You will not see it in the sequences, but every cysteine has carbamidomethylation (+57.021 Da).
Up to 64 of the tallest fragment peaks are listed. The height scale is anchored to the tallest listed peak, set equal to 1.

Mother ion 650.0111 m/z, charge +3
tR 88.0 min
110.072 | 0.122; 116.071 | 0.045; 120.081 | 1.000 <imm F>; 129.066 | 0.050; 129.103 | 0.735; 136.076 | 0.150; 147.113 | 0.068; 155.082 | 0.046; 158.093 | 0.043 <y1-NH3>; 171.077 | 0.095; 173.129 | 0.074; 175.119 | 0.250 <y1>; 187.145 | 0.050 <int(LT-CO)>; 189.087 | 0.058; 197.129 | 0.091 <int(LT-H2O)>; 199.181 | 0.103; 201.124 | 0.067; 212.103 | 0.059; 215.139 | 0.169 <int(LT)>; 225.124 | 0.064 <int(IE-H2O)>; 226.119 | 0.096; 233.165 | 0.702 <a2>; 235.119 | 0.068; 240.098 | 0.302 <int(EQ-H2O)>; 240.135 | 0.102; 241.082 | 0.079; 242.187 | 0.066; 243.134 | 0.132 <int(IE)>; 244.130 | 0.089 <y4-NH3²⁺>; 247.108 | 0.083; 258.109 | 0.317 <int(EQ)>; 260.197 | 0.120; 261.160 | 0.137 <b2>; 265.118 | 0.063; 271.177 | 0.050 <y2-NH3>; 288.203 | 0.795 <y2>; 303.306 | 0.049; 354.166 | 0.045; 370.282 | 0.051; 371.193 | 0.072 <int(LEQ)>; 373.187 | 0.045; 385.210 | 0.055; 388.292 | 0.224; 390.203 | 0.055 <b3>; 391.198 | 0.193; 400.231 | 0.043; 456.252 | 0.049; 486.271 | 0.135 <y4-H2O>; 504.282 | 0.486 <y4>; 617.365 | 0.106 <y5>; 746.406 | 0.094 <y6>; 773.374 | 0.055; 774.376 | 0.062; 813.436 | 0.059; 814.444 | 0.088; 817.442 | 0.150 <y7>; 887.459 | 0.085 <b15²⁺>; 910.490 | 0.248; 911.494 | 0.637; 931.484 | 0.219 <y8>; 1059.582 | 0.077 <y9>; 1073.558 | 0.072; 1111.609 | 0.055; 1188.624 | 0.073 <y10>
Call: FIELEQEKNAELTDLR [99%]
Chemical formula: C85H138N22O30; Mass error: +8.5 ppm; Bonds covered: 11 of 15; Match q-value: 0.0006; Source protein: A-kinase anchor protein 9 (Akap9, Q70FJ1); Organism: Mus musculus; Precursor neutral mass: 1947.011 Da

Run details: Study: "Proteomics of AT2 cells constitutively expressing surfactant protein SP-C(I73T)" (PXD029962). Sample species: Mus musculus. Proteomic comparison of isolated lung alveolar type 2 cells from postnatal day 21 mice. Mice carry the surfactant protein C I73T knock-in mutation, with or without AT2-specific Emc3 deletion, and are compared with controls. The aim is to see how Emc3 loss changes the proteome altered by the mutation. Experimental condition: strain: C57BL/6J; material: isolated lung alveolar type 2 cells; genotype: wild type (WT/CreERT). Protein digestion was performed with trypsin. The fragmentation method was HCD, and the measurements were made on Q Exactive HF.